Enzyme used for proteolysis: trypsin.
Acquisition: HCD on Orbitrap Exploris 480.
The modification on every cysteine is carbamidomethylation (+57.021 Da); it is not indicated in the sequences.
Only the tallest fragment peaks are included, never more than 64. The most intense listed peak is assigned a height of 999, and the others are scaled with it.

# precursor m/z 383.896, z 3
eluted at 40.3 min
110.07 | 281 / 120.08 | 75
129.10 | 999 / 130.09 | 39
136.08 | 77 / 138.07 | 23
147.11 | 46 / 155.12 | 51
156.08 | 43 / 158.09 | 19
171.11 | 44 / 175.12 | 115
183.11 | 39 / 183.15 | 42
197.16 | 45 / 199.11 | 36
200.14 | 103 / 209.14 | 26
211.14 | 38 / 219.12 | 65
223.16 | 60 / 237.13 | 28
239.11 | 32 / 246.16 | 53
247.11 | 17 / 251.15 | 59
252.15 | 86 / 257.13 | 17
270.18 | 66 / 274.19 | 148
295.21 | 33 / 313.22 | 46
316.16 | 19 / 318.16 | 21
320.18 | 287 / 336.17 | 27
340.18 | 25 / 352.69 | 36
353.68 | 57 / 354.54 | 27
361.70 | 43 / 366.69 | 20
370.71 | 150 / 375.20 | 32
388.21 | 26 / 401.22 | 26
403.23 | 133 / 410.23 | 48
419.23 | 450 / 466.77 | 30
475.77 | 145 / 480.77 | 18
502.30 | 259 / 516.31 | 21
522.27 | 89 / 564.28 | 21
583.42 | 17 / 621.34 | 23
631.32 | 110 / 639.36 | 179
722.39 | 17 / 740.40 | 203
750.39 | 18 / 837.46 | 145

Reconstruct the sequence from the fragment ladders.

Taking the precursor at m/z 383.896 with its charge of 3+, we get a neutral mass of 1148.666 Da.

y series read C-terminus first; origin at water plus a proton (19.018):
y1 175.12: +156.10 = R
y2 274.19: +99.07 = V
y3 403.23: +129.04 = E
y4 502.30: +99.07 = V
y5 639.36: +137.06 = H
y6 740.40: +101.04 = T
y7 837.46: +97.06 = P
From: last y ion; to: whole peptide (MH+); difference: 312.21 = possibly R + R

Here is the b series, read from the N-terminus and starting from a proton (1.007):
b2 200.14: +199.13 = a gap that may be A + K (this step gives no order)
b3 313.22: +113.08 = L/I

Putting the steps together: {199.13}LPTHVEVR. This is not a full sequence. Any L could be I.

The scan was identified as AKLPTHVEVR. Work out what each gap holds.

199.13 Da is AK, whose residues add up to 199.132.
The peptide's calculated mass is 1148.667 Da.

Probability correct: 99%
Ions assigned: 110.07 immonium H, 158.09 y1-NH3, 171.11 internal PT-CO, 175.12 y1, 183.11 b2-NH3, 183.15 internal LP-CO, 199.11 internal PT, 200.14 b2, 209.14 internal HV-CO, 211.14 internal LP, 237.13 internal HV, 239.11 internal TH, 274.19 y2, 295.21 b3-H2O, 313.22 b3, 318.16 internal PTH-H2O, 320.18 y5++, 336.17 internal PTH, 361.70 y6-H2O++, 370.71 y6++, 403.23 y3, 410.23 y7-H2O++, 419.23 y7++, 466.77 y8-H2O++, 475.77 y8++, 502.30 y4, 564.28 internal PTHVE, 639.36 y5, 722.39 y6-H2O, 740.40 y6, 837.46 y7